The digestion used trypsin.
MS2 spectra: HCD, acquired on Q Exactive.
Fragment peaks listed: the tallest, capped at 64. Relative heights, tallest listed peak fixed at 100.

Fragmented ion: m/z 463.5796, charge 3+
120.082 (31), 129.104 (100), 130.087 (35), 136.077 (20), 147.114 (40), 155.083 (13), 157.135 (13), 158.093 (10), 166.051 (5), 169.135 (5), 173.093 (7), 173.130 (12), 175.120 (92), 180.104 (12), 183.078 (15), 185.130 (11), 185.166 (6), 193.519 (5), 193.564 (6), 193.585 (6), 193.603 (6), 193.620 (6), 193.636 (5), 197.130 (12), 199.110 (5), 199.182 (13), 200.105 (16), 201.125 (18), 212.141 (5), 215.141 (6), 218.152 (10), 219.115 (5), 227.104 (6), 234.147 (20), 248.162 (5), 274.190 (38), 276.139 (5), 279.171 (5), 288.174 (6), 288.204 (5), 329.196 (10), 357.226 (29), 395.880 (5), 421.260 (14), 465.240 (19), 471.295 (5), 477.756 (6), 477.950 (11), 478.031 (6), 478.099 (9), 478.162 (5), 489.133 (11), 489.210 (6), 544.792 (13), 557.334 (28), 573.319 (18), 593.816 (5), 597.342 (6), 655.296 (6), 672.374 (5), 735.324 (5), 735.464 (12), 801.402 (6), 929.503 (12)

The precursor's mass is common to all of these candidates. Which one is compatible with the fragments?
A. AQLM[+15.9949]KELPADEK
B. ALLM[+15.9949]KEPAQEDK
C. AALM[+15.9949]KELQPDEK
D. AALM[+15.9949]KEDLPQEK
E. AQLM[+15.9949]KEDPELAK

Candidate E, AQLM[+15.9949]KEDPELAK.

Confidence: 0.99
Fragment assignments: [(129.104, "y_1-H2O"), (130.087, "y_1-NH3"), (147.114, "y_1"), (183.078, "b_2-NH3"), (200.105, "b_2"), (201.125, "y_2-NH3"), (218.152, "y_2"), (279.171, "y_5²⁺"), (557.334, "y_5"), (801.402, "y_7"), (929.503, "y_8")]